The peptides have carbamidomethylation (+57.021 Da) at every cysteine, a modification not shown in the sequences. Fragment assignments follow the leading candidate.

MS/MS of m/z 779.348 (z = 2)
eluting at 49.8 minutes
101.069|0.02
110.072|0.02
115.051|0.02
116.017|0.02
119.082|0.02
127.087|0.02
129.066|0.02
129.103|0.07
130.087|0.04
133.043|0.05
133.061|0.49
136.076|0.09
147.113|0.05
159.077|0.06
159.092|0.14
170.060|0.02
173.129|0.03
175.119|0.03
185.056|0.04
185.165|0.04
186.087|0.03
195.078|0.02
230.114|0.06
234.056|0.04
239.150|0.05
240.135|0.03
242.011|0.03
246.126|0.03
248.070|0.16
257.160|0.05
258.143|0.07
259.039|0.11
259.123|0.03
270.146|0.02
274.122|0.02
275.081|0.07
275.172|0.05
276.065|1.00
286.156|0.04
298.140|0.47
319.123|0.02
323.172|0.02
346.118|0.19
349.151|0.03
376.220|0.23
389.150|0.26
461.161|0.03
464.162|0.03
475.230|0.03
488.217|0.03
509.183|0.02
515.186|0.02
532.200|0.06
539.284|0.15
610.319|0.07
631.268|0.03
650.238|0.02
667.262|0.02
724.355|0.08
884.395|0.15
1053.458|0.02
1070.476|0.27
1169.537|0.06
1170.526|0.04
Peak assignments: {"147.113": "y1", "275.172": "y2", "376.220": "y3", "539.284": "y4", "610.319": "y5", "884.395": "y7", "1070.476": "y8", "1169.537": "y9", "276.065": "b2", "389.150": "b3", "488.217": "b4", "129.103": "y1-H2O", "130.087": "y1-NH3", "257.160": "y2-H2O", "258.143": "y2-NH3", "1053.458": "y8-NH3", "248.070": "a2", "186.087": "int(NA)", "230.114": "int(TQ)", "246.126": "int(CI-CO)", "274.122": "int(CI)", "275.081": "int(CN)", "286.156": "int(VW)", "346.118": "int(CNA)", "349.151": "int(NAY)", "461.161": "int(WCN)", "509.183": "int(CNAY)", "532.200": "int(WCNA)", "133.043": "C(cam) immonium", "136.076": "Y immonium", "159.092": "W immonium"}
First choice: DCIVWCNAYTQK (firm, 99%)
Chemical formula: C67H100N18O21S2 | Share of listed intensity explained: 65% | Protein: BIG2 domain-containing protein (HMPREF9195_01118, A0AA87TEW6) | Location: 500-511 | Observed mass: 1556.681 Da

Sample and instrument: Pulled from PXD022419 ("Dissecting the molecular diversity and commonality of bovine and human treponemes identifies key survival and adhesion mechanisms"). Sample details: material: cell pellet. The sample was digested using trypsin. The mass spectrometer was Q Exactive.